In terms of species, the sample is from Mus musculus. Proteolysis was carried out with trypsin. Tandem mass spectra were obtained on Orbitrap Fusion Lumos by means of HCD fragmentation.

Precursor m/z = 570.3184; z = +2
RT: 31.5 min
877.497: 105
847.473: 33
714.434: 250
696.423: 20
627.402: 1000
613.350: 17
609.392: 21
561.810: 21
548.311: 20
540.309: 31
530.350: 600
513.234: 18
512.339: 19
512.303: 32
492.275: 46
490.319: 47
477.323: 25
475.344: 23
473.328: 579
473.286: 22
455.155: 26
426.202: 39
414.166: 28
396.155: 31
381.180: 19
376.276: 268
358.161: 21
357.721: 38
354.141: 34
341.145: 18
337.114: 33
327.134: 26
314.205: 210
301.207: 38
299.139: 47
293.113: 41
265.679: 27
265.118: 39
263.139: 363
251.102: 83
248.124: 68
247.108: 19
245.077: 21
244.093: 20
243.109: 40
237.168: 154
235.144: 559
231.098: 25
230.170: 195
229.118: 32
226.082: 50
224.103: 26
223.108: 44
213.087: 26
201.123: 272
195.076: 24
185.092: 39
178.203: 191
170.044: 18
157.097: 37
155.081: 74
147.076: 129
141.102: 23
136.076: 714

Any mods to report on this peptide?
Yes, the peptide carries a TMT 6/10/11-plex tag on K8.

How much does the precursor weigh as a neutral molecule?
1138.622 Da, where the mass equals 2 times (m/z − 1.00728).

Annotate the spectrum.
mz,ion
376.276,y1 +K[TMT6plex]
473.328,y2 +P
530.350,y3 +G
627.402,y4 +P
314.205,y4(2+)
714.434,y5 +S
357.721,y5(2+)
877.497,y6 +Y
263.139,b2 +VY
426.202,b3 +Y
513.234,b4 +S
512.339,y3-H2O
609.392,y4-H2O
696.423,y5-H2O
235.144,a2
561.810,p-NH3(2+)
155.081,int PG
157.097,int SP-CO
185.092,int SP
223.108,int YS-CO
251.102,int YS
299.139,int YY-CO
327.134,int YY
396.155,int YYS-H2O
414.166,int YYS
136.076,imm. Y
230.170,intact tag

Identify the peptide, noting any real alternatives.
VYYSPGPK[TMT6plex]
Confidence: 99%
Not ruled out: nothing close

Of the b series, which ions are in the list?
b2, b3 and b4.